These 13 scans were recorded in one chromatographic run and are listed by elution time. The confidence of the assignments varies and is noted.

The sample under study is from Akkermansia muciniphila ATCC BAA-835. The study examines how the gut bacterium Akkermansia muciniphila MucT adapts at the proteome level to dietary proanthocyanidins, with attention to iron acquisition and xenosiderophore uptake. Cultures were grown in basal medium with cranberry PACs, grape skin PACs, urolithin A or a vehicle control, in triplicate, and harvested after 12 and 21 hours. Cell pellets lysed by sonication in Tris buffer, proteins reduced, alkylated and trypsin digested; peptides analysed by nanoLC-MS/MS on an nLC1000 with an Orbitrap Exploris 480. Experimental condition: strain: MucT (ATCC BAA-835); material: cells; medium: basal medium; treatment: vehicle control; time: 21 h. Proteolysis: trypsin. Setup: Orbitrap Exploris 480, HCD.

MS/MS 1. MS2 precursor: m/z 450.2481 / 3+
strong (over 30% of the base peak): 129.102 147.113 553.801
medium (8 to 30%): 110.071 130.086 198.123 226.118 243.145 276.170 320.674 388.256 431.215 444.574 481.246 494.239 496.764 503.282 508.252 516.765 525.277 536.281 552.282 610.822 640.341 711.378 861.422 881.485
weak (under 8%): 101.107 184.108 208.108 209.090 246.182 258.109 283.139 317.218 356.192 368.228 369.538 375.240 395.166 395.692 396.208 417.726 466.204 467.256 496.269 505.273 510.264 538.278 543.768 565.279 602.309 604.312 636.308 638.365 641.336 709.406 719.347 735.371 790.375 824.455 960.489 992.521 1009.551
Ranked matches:
  KNPQGLAHDAAVK - 0.99
Protein's organism: Akkermansia muciniphila | Stretches of unproven order: none
Interpreted peaks: 101.107 a1, 110.071 imm. H, 129.102 y1-H2O, 130.086 y1-NH3, 147.113 y1, 226.118 b2-NH3, 243.145 b2, 246.182 y2, 258.109 internal-DAA, 283.139 internal-PQG, 317.218 y3, 320.674 y6^2, 356.192 y7^2, 369.538 y11^3, 388.256 y4, 395.166 internal-AHDA, 444.574 prec-NH3^3, 481.246 b9^2, 496.269 y10-H2O^2, 496.764 y10-NH3^2, 503.282 y5, 505.273 y10^2, 508.252 b5-NH3, 516.765 b10^2, 525.277 b5, 543.768 b11-NH3^2, 552.282 b11^2, 553.801 y11^2, 602.309 y12-NH3^2, 610.822 y12^2, 638.365 b6, 640.341 y6, 711.378 y7, 824.455 y8, 881.485 y9, 992.521 y10-NH3, 1009.551 y10

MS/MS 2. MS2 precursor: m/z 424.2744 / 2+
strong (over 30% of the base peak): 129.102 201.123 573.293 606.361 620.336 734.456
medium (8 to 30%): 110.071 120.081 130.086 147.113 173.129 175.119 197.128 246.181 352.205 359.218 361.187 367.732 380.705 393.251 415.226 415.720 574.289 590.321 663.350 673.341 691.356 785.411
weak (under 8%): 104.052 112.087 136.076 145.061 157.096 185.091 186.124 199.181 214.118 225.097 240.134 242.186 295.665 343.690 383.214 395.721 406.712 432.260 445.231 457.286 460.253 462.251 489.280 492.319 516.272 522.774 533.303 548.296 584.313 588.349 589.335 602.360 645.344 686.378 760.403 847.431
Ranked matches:
  IKNVFVK - 0.99
Protein's organism: Akkermansia muciniphila | Stretches of unproven order: none
Interpreted peaks: 120.081 imm. F, 129.102 y1-H2O, 130.086 y1-NH3, 147.113 y1, 242.186 b2, 246.181 y2, 359.218 y6-NH3^2, 361.187 internal-NVF, 367.732 y6^2, 393.251 y3, 460.253 internal-NVFV, 489.280 internal-KNVF, 492.319 y4, 589.335 y5-NH3, 602.360 b5, 606.361 y5, 734.456 y6

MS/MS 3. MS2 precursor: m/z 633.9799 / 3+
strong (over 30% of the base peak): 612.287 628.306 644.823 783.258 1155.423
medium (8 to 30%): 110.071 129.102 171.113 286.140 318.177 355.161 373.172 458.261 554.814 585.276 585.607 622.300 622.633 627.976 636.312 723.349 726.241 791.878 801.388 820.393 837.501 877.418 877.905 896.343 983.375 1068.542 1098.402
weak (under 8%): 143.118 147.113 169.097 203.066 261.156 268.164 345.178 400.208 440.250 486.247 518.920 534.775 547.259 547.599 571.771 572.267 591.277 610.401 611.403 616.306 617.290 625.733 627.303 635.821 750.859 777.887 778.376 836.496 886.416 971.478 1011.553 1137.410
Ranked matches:
  WGRPDLRENYTGHGNK - 0.90
Protein's organism: Akkermansia muciniphila | Stretches of unproven order: W1-R3, P4-D5, L6-G12
Interpreted peaks: 110.071 imm. H, 129.102 y1-H2O, 147.113 y1, 261.156 y2, 318.177 y3, 400.208 b3, 612.287 b5, 627.976 prec-H2O^3, 628.306 prec-NH3^3, 635.821 y11-H2O^2, 636.312 y11-NH3^2, 644.823 y11^2, 723.349 b12^2, 750.859 y13^2, 791.878 b13^2, 820.393 b14^2, 877.418 b15^2

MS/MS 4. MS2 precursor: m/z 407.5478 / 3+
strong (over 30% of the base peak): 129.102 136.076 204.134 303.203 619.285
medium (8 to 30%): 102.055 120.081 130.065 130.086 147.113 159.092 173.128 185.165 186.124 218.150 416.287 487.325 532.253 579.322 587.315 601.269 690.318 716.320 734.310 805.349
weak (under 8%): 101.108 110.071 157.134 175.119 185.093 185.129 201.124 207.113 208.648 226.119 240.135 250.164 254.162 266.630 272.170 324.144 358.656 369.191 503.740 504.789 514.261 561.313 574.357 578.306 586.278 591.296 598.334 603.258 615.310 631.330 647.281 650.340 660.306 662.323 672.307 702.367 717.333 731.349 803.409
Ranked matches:
  DPRYDSALVGK - 0.99
Protein's organism: Akkermansia muciniphila | Stretches of unproven order: D1-R3
Interpreted peaks: 101.108 imm. K, 129.102 y1-H2O, 130.086 y1-NH3, 136.076 imm. Y, 147.113 y1, 185.093 a2, 186.124 y2-H2O, 204.134 y2, 208.648 y4^2, 266.630 b4^2, 303.203 y3, 324.144 b5^2, 358.656 b6-H2O^2, 369.191 b3, 416.287 y4, 487.325 y5, 532.253 b4, 574.357 y6, 619.285 a5, 647.281 b5, 690.318 internal-PRYDSA, 734.310 b6, 805.349 b7

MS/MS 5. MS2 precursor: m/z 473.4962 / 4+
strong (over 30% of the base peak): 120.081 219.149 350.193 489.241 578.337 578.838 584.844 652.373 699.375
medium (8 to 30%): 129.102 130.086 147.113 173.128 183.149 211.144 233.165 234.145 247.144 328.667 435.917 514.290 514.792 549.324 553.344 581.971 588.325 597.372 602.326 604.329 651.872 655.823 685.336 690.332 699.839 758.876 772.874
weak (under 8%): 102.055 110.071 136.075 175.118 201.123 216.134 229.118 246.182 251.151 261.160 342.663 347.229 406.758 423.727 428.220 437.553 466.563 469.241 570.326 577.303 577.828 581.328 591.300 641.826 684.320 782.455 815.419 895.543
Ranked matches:
  FNREHPRPFESFISK - 0.99
Protein's organism: Akkermansia muciniphila | Stretches of unproven order: R3-H5, P6-R7, P8-F9
Interpreted peaks: 102.055 imm. E, 110.071 imm. H, 120.081 imm. F, 129.102 y1-H2O, 130.086 y1-NH3, 147.113 y1, 216.134 y2-H2O, 234.145 y2, 342.663 b5^2, 347.229 y3, 437.553 b10^3, 466.563 b11^3, 469.241 b7^2, 581.328 y5, 581.971 y14^3, 591.300 b9^2, 604.329 y10^2, 655.823 b10^2, 684.320 b5, 690.332 b11-H2O^2, 772.874 b12^2, 815.419 y13^2

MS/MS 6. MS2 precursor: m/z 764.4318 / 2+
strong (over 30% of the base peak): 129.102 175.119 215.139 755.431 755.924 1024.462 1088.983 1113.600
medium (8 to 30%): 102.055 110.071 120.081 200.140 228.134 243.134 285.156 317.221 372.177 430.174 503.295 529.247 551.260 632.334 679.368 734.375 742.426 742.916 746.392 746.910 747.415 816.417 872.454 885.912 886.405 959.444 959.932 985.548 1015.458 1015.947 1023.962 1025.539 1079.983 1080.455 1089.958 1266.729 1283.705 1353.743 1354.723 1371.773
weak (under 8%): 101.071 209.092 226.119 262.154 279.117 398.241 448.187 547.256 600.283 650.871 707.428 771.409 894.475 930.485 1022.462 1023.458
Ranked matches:
  NLGIQLTREQLSR - 0.99
Protein's organism: Akkermansia muciniphila | Stretches of unproven order: N1-L2, Q5-R8, Q10-L11
Interpreted peaks: 101.071 imm. Q, 102.055 imm. E, 175.119 y1, 200.140 a2, 215.139 internal-LT, 228.134 b2, 262.154 y2, 285.156 b3, 398.241 b4, 503.295 y4, 632.334 y5, 650.871 y11^2, 755.431 prec-H2O^2, 755.924 prec-NH3^2, 771.409 y6-NH3, 872.454 y7-NH3, 985.548 y8-NH3, 1113.600 y9-NH3, 1266.729 b11, 1283.705 y11-NH3, 1353.743 b12

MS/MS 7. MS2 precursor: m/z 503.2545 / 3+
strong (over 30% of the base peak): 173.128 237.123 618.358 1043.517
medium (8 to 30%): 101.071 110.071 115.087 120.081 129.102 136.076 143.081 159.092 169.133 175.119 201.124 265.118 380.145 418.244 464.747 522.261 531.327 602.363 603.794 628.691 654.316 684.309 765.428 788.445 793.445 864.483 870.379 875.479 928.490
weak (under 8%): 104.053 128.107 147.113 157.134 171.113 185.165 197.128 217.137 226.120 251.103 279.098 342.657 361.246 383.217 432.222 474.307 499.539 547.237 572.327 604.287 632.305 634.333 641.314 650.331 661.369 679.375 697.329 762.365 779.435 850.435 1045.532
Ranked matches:
  TVTYDYFSIKDR - 0.99
Protein's organism: Akkermansia muciniphila | Stretches of unproven order: T1-V2, K10-D11
Interpreted peaks: 120.081 imm. F, 136.076 imm. Y, 173.128 a2, 175.119 y1, 201.124 b2, 237.123 internal-TY-CO, 251.103 internal-YD-CO, 265.118 internal-TY, 279.098 internal-YD, 380.145 internal-TYD, 383.217 y6^2, 418.244 y3, 464.747 y7^2, 522.261 y8^2, 531.327 y4, 603.794 y9^2, 618.358 y5, 654.316 y10^2, 765.428 y6, 928.490 y7, 1043.517 y8

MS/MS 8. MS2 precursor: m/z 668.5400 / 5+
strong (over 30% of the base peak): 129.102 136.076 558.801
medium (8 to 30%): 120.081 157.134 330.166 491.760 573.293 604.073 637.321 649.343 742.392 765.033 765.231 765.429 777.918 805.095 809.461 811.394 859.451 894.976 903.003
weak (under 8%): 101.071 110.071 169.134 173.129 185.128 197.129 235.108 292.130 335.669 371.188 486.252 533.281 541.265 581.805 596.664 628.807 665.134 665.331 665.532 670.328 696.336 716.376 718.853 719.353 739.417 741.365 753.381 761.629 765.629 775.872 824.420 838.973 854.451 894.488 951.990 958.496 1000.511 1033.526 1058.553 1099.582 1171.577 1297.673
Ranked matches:
  KQEFHALQYQYNAYAAKLAEFKQTHPVD - 0.99
Protein's organism: Akkermansia muciniphila | Stretches of unproven order: K1-H5, A15-L18, A19-E20, Q23-H25, P26-D28
Interpreted peaks: 101.071 imm. Q, 110.071 imm. H, 120.081 b2-H2O^2, 136.076 imm. Y, 157.134 internal-AL-CO, 169.134 internal-PV-CO, 185.128 internal-AL, 197.129 internal-PV, 235.108 internal-AY, 292.130 internal-QY, 330.166 y3, 335.669 b5^2, 371.188 b6^2, 486.252 y8^2, 491.760 b8^2, 541.265 b13^3, 573.293 b9^2, 628.807 b10-NH3^2, 637.321 b10^2, 665.134 prec-NH3^5, 665.331 prec-NH3^5+i, 665.532 prec-NH3^5+2i, 670.328 b5, 696.336 y6, 718.853 b11^2, 719.353 b11^2+i, 741.365 b6, 775.872 b12^2, 777.918 y14^2, 811.394 b13^2, 824.420 y7, 854.451 b7, 859.451 y15^2, 894.976 y16^2, 951.990 y17^2, 1033.526 y18^2, 1171.577 y10

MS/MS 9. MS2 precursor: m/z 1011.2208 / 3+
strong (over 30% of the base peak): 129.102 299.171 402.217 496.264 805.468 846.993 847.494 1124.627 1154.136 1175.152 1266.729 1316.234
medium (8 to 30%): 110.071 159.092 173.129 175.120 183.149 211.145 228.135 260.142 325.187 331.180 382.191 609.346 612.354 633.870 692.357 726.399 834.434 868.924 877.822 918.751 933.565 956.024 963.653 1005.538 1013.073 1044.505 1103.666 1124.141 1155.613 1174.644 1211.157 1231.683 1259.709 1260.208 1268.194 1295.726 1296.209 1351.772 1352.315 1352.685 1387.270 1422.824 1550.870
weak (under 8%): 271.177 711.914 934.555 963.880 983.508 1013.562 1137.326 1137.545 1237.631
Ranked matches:
  AGQDAAGLTPAASLDPLASVAPDLVAKRAER - 0.60
Interpreted peaks: 175.120 y1, 846.993 y16^2, 847.494 y16^2+i, 1005.538 prec-NH3^3, 1124.141 y22^2, 1174.644 y23^2, 1175.152 y23^2+i, 1259.709 y25^2, 1260.208 y25^2+i

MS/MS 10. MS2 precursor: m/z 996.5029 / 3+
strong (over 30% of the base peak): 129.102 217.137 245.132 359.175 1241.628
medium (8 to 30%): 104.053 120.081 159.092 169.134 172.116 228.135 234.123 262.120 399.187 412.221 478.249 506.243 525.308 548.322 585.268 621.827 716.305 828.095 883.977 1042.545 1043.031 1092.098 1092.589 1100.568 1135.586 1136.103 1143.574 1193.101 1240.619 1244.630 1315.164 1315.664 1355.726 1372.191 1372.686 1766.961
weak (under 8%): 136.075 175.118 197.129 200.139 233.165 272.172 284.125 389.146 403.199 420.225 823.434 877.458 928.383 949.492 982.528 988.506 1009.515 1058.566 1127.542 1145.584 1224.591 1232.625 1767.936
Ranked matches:
  MINFPVSDWMPDAKIPSGPIQDKWSK - 0.99
Protein's organism: Akkermansia muciniphila | Stretches of unproven order: M1-I2, S7-D8, P11-K14, G18-D22, W24-K26
Interpreted peaks: 104.053 imm. M, 120.081 imm. F, 129.102 y1-H2O, 159.092 imm. W, 169.134 internal-PV-CO, 197.129 internal-PV, 200.139 internal-AK, 217.137 a2, 228.135 internal-IN, 234.123 internal-NF-CO, 245.132 b2, 262.120 internal-NF, 284.125 internal-PDA, 359.175 b3, 389.146 internal-SDW, 399.187 internal-PVSD, 403.199 y3-NH3, 412.221 internal-PDAK, 420.225 y3, 478.249 a4, 506.243 b4, 525.308 internal-PDAKI, 548.322 y4, 585.268 internal-PVSDW, 621.827 y11^2, 716.305 internal-PVSDWM, 883.977 y16^2, 949.492 y17^2, 1042.545 y18^2, 1058.566 y9, 1143.574 y20^2, 1145.584 y10, 1193.101 y21^2, 1232.625 y22-H2O^2, 1241.628 y22^2, 1315.164 y23^2, 1315.664 y23^2+i, 1355.726 y12, 1372.191 y24^2, 1372.686 y24^2+i, 1766.961 y16

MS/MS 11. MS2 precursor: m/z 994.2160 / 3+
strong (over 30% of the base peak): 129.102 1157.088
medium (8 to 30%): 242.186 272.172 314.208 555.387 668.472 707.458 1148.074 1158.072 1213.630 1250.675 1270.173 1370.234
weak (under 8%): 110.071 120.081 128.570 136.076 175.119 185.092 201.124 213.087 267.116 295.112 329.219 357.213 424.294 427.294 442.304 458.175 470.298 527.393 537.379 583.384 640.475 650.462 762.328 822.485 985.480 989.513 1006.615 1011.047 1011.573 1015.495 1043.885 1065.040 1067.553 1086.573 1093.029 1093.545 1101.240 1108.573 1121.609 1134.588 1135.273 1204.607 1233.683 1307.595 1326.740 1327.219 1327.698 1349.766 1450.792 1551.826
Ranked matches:
  LKSIIIPSVSFEDTTVEDAIDYLRKK - 0.99
Protein's organism: Akkermansia muciniphila | Stretches of unproven order: L1-K2, V9-D13, T15-V16, E17-D18, A19-I20, Y22-K26
Interpreted peaks: 120.081 imm. F, 129.102 y1-H2O, 136.076 imm. Y, 185.092 internal-PS, 201.124 internal-SI, 242.186 b2, 314.208 internal-SII, 329.219 b3, 424.294 b4-H2O, 427.294 internal-SIII, 442.304 b4, 527.393 a5, 537.379 b5-H2O, 555.387 b5, 640.475 a6, 650.462 b6-H2O, 668.472 b6, 707.458 y5, 822.485 y6, 1006.615 y8, 1065.040 y18^2, 1108.573 y19^2, 1148.074 y20-H2O^2, 1157.088 y20^2, 1213.630 y21^2, 1250.675 y10, 1270.173 y22^2, 1370.234 y24^2, 1450.792 y12, 1551.826 y13

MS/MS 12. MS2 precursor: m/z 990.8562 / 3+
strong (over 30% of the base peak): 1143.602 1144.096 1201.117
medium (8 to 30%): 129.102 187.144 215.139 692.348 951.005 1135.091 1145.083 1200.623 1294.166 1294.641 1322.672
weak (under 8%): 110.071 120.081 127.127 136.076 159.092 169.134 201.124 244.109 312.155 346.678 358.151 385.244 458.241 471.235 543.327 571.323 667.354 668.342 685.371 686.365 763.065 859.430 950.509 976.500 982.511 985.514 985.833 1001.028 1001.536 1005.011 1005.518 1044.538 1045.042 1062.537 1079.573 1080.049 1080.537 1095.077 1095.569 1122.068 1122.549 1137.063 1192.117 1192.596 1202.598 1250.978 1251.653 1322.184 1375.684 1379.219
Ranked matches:
  TLLGWNPTSTPFEELVRIMVRHDMK - 0.90
Protein's organism: Akkermansia muciniphila | Stretches of unproven order: T1-L2, P11-K25
Interpreted peaks: 110.071 imm. H, 120.081 imm. F, 129.102 y1-H2O, 159.092 imm. W, 187.144 a2, 215.139 b2, 358.151 internal-GWN, 385.244 b4, 471.235 internal-LGWN, 571.323 b5, 667.354 b6-H2O, 668.342 b6-NH3, 685.371 b6, 950.509 y15^2, 951.005 y15^2+i, 1001.028 y16^2, 1001.536 y16^2+i, 1044.538 y17^2, 1045.042 y17^2+i, 1095.077 y18^2, 1135.091 y19-NH3^2, 1143.602 y19^2, 1192.117 y20-NH3^2, 1200.623 y20^2, 1322.184 y22^2

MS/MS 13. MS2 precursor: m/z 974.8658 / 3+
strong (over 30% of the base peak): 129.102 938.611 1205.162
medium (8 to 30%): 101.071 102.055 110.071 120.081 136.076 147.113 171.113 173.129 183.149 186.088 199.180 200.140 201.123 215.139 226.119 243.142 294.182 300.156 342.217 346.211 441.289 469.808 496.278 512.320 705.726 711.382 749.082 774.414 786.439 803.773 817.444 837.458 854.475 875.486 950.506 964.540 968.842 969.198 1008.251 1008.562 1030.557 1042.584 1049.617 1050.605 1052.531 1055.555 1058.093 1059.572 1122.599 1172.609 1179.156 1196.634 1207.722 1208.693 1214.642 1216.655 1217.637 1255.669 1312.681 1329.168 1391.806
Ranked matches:
  EGLLTPDLQKALADLQSVQKELAQASR - 0.90
Protein's organism: Akkermansia muciniphila | Stretches of unproven order: E1-L3, P6-L8, Q9-Q16, S17-V18, Q19-K20, E21-R27
Interpreted peaks: 101.071 imm. Q, 102.055 a1, 300.156 b3, 496.278 b5-H2O, 774.414 y7, 969.198 prec-NH3^3, 1030.557 y9, 1042.584 y19^2, 1196.634 y22-NH3^2, 1205.162 y22^2, 1216.655 y11, 1255.669 y23^2